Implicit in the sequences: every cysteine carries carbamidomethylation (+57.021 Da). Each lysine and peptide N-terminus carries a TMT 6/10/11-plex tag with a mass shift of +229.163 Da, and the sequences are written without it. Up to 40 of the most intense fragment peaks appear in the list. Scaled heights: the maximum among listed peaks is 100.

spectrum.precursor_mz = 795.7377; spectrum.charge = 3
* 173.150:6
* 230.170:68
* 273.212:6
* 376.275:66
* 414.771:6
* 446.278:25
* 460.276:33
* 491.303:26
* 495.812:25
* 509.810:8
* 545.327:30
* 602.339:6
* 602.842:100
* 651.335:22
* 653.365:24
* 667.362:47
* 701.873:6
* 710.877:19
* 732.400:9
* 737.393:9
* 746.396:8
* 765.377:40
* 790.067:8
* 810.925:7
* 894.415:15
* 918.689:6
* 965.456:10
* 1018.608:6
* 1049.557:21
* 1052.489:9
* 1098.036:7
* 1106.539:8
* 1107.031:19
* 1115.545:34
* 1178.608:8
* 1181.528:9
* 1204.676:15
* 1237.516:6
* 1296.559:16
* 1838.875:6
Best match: AKTCVADESAENCDK
Estimated confidence: 0.99
Lower-ranked matches: none close
PTMs: only the fixed ones; Molecular formula: C89[13C]12H168N23[15N]3O35S2; Share of listed intensity explained: 73%; Backbone bonds with an ion: 11 of 14; Organism: Homo sapiens; Termini: one end was not made by the enzyme; Residues whose order the peaks leave open: A1-C4
Annotated peaks: y(1) at 376.28, y(2) at 491.30, y(3) at 651.34, y(4) at 765.38, y(5) at 894.42, y(6) at 965.46, y(7) at 1052.49, y(8) at 1181.53, y(9) at 1296.56, b(4)^2 at 460.28, b(5) at 1018.61, b(5)^2 at 509.81, b(6)^2 at 545.33, b(7) at 1204.68, b(7)^2 at 602.84, b(8)^2 at 667.36, b(9)^2 at 710.88, b(10)^2 at 746.40, b(11)^2 at 810.93, b(9)-18^2 at 701.87, b(10)-18^2 at 737.39, a(1) at 273.21, precursor-17^3 at 790.07, intact tag at 230.17

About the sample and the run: Sample origin: Homo sapiens. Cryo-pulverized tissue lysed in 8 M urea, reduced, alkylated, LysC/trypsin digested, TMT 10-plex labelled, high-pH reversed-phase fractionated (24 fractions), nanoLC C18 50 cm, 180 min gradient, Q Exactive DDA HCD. Experimental condition: material: lung tissue; clinical group: never-smoker lung adenocarcinoma without EGFR or ALK alteration; extract: tryptic peptides, high-pH reversed-phase fraction, global proteome; fraction: 10. The proteins underwent trypsin digestion. Which instrument and fragmentation? Q Exactive and HCD.